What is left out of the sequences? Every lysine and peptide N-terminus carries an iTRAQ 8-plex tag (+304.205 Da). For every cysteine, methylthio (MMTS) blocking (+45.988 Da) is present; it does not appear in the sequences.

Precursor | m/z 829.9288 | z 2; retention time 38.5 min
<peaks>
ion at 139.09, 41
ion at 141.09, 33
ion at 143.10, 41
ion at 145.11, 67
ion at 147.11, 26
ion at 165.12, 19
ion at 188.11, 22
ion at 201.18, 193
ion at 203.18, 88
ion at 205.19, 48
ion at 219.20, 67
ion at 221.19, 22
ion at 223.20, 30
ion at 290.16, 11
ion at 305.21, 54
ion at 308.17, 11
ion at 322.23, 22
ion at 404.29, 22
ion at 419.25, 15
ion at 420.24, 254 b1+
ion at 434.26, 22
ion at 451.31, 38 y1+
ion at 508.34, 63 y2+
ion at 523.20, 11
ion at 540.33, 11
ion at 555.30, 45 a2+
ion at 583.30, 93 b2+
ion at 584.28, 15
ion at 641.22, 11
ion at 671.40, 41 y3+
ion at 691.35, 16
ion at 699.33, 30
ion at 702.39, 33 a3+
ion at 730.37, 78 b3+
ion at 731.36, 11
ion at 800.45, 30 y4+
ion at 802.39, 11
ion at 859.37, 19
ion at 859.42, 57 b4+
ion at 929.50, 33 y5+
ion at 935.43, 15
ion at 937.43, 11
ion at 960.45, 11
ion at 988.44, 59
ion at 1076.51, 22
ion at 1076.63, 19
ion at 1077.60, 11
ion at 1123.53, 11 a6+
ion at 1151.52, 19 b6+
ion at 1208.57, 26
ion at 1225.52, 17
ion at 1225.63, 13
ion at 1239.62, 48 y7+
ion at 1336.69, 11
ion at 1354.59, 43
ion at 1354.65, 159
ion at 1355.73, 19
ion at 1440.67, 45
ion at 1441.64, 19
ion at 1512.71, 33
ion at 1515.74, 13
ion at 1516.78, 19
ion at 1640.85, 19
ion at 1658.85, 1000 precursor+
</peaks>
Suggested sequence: DYFEEYGK (secure)
Formula: C63[13C]14H111N15[15N]2O23
Calculated mass: 1657.8449 Da
Cleavages seen: 7 of 7
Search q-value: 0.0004
Source protein: Heterogeneous nuclear ribonucleoproteins A2/B1 (HNRNPA2B1, P22626)
Order taken from the database: none

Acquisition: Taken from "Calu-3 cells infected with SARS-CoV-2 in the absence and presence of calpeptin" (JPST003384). organism=Homo sapiens. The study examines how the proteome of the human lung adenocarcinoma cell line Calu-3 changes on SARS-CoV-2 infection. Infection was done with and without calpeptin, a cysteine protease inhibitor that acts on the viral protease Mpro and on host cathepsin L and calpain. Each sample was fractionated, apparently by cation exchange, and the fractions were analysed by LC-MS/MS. Conditions of this sample: strain: Calu-3; material: cells. Enzyme used for proteolysis: trypsin. Analysis was carried out on TripleTOF 5600.